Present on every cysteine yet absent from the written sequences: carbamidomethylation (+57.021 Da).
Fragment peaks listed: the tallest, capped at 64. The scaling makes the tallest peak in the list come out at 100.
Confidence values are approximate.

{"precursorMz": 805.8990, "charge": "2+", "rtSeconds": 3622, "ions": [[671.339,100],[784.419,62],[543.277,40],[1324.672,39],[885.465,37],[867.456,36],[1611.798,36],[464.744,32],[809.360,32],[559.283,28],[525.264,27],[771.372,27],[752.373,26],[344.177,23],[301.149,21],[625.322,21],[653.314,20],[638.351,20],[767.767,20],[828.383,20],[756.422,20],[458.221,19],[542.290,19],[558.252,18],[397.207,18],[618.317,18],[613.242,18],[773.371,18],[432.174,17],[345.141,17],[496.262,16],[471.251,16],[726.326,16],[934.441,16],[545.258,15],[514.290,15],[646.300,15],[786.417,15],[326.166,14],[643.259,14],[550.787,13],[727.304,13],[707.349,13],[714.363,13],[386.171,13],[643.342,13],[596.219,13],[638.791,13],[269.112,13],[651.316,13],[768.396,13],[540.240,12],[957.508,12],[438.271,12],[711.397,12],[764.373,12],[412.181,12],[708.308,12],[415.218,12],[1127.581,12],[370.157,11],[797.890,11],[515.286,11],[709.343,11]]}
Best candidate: IETAQQITIENTSY
Confidence in the match: confident, 99%
Elemental formula: C69H111N17O27 | Explained intensity: 52% | Bond coverage: 10 of 13 | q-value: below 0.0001 | Neutral mass: 1609.783 Da
Marked peaks: 269.112 [y2], 301.149 [internal TAQ], 326.166 [b3-H2O], 344.177 [b3], 345.141 [internal ENT], 370.157 [y3], 397.207 [b4-H2O], 415.218 [b4], 432.174 [internal ENTS], 458.221 [internal TIEN], 471.251 [internal QQIT], 525.264 [b5-H2O], 543.277 [b5], 596.219 [y5-NH3], 613.242 [y5], 643.342 [a6], 653.314 [b6-H2O], 671.339 [b6], 708.308 [y6-H2O], 726.326 [y6], 756.422 [a7], 784.419 [b7], 809.360 [y7-H2O], 867.456 [b8-H2O], 885.465 [b8], 1127.581 [b10], 1324.672 [b12-H2O]

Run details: The sample was digested using trypsin. The instrument used was timsTOF Pro.